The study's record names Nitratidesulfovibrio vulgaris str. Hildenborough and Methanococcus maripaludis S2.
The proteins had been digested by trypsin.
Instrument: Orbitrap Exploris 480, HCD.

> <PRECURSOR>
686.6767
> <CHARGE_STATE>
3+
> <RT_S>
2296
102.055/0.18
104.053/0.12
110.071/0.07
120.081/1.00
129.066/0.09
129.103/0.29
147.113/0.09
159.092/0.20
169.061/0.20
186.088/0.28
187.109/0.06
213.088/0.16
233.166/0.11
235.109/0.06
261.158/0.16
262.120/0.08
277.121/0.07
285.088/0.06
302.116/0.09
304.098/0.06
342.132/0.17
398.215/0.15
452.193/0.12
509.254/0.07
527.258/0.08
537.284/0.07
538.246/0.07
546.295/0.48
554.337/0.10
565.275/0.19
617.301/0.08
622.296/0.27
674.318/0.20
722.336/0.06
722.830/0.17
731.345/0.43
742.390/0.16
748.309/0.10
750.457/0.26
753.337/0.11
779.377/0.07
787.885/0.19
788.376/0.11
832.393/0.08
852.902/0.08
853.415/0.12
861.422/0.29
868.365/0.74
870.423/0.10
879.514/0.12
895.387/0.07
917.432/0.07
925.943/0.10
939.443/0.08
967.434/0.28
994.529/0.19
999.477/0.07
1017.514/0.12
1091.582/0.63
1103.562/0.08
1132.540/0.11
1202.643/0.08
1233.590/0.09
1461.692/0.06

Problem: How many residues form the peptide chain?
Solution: 19 amino acid residues.

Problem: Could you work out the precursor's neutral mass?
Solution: Multiplying (m/z − 1.00728) by 3 gives a neutral mass of 2057.008 Da.

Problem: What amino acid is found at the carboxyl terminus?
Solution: It is lysine (K).

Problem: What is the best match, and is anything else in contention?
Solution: GHAGELGMDVPDEPVFFLK [firm, 99%]

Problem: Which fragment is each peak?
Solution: {"imm(E)": 102.055, "imm(M)": 104.053, "imm(H)": 110.071, "imm(F)": 120.081, "int. AG": 129.066, "y(1)-H2O": 129.103, "y(1)": 147.113, "int. PD": 213.088, "int. GMD": 304.098, "int. PDE": 342.132, "b(5)": 452.193, "y(9)-H2O++": 537.284, "y(9)++": 546.295, "y(4)": 554.337, "b(6)": 565.275, "b(7)": 622.296, "y(6)": 750.457, "b(8)": 753.337, "b(9)": 868.365, "a(10)": 939.443, "b(10)": 967.434, "y(8)": 994.529, "y(9)": 1091.582}
Probable second peptide in the scan: GQWDFNFEFLNNTDFQSKEHGGK (4+), giving b(2) 186.088, y(3) 261.158, y(4) 398.215, y(5) 527.258, y(7) 742.390, b(6) 748.309, y(9) 1017.514, y(10) 1132.540, y(11) 1233.590